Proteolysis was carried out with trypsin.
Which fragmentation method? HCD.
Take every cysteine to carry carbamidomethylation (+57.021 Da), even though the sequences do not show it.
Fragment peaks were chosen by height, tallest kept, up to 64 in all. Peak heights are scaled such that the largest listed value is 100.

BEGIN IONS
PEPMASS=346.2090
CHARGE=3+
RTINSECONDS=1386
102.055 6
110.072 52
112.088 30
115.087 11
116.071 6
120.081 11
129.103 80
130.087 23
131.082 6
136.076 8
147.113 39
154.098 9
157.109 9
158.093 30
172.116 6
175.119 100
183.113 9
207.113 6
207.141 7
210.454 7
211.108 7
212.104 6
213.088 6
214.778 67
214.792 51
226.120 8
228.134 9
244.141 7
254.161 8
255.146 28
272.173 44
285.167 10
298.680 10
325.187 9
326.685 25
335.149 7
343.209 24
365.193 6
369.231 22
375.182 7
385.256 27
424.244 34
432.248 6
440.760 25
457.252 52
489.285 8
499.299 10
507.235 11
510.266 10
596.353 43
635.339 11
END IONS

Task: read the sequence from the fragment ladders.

At charge 3+, a precursor m/z of 346.2090 gives a neutral mass of 1035.605 Da.

From a start of water plus a proton (19.018), the y ions read from the C-terminal end:
y1 175.119: +156.101 = R
y2 272.173: +97.054 = P
y3 385.256: +113.083 = L/I
y4 499.299: +114.043 = N
y5 596.353: +97.054 = P
Gap between the last y ion and the whole peptide (MH+): 440.26 = an open gap

Putting the steps together: (440.26 Da)PNLPR. This is not a full sequence. Each L may be isoleucine.

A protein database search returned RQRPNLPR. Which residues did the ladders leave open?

- RQR: calculated 440.261, observed 440.26
Calculated mass 1035.605 Da; observed 1035.605 Da.

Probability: 0.99
Marked peaks:
112.088  Imm-R-NH3
157.109  y1-H2O
158.093  y1-NH3
175.119  y1
254.161  y2-H2O
255.146  y2-NH3
272.173  y2
285.167  b2
298.680  y5^2+
325.187  int PNL
326.685  b5^2+
385.256  y3
424.244  b3-NH3
432.248  y7-NH3^2+
440.760  y7^2+
499.299  y4
596.353  y5
635.339  b5-NH3